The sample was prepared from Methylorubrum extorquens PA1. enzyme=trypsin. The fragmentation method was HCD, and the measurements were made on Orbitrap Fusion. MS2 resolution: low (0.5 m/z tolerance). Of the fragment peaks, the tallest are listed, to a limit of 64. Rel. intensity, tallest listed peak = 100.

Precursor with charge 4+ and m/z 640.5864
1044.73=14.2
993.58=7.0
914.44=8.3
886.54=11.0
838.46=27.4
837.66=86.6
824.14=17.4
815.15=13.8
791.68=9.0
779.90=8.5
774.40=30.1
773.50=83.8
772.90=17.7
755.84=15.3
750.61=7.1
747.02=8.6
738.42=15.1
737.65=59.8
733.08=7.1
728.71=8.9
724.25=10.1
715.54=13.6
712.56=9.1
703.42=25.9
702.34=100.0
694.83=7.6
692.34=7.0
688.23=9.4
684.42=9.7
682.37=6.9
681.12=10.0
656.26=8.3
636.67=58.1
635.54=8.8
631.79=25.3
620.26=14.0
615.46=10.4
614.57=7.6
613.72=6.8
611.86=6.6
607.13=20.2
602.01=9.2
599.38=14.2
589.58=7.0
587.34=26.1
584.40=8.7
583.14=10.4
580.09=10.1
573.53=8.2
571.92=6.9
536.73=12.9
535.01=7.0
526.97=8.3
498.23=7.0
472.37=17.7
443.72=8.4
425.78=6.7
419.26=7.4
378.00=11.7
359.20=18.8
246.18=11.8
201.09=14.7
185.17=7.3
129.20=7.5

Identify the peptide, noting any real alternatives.
DIRGNKPVDYPFAAEIADDILAR 0.99

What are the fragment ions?
201.09 is a2, 246.18 is y2, 359.20 is y3, 419.26 is b11(3+), 443.72 is y8(2+), 472.37 is y4, 498.23 is b9(2+), 580.09 is b10(2+), 587.34 is y5, 684.42 is b6, 692.34 is y13-18(2+), 702.34 is y6, 703.42 is y6 M+1, 737.65 is b13(2+), 772.90 is b14(2+), 773.50 is y7, 774.40 is y7 M+1, 837.66 is b15(2+), 886.54 is y8, 993.58 is y18-18(2+), 1044.73 is b19(2+)